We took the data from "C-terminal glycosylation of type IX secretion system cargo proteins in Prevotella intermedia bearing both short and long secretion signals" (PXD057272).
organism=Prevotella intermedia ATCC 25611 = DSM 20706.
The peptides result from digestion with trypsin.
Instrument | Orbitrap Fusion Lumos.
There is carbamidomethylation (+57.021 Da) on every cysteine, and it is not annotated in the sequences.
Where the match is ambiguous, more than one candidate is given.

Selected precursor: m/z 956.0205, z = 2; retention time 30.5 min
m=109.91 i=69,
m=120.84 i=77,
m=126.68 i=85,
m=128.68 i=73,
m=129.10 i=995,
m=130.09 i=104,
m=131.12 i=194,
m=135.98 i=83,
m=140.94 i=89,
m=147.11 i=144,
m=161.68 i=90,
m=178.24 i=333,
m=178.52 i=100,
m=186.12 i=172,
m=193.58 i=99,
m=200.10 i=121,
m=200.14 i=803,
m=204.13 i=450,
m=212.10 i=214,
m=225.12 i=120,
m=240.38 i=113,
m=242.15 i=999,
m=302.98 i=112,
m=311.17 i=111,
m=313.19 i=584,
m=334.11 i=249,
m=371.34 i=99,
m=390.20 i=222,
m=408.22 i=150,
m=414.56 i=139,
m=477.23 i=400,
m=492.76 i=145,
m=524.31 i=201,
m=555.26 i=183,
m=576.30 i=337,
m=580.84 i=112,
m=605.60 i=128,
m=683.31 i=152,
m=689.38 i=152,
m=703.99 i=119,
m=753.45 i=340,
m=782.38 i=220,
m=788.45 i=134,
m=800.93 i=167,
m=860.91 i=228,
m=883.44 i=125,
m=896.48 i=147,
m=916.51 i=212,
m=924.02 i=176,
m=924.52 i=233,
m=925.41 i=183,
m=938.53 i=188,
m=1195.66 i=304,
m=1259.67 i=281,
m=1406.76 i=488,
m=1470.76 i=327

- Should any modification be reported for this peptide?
  Yes. To be listed: oxidation on M8.

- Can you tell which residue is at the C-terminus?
  It is lysine (K).

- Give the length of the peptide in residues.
  Number of residues: 19.

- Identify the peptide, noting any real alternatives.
  LQAKPNPM[Oxidation]VGAVIVSGEGK
Estimated confidence: high
Other candidates: none

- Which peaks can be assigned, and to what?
  147.11 y1+ | 204.13 y2+ | 390.20 y4+ | 477.23 y5+ | 576.30 y6+ | 689.38 y7+ | 788.45 y8+ | 916.51 y10+ | 1259.67 y13+ | 1470.76 y15+ | 242.15 b2+ | 313.19 b3+ | 129.10 y1-H2O+ | 130.09 y1-NH3+ | 186.12 y2-H2O+ | 1195.66 y13-CH4SO+ | 1406.76 y15-CH4SO+ | 225.12 b2-NH3+ | 924.02 precursor-CH4SO++ | 555.26 PNPM[Oxidation]V internal | 924.52 precursor-CH4SO++ iso1

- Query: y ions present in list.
  y1, y2, y4, y5, y6, y7, y8, y10, y13 and y15.

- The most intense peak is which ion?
  The peak at m/z 242.15 is assigned to b2+, which represents the first 2 residues (LQ), charge 1+.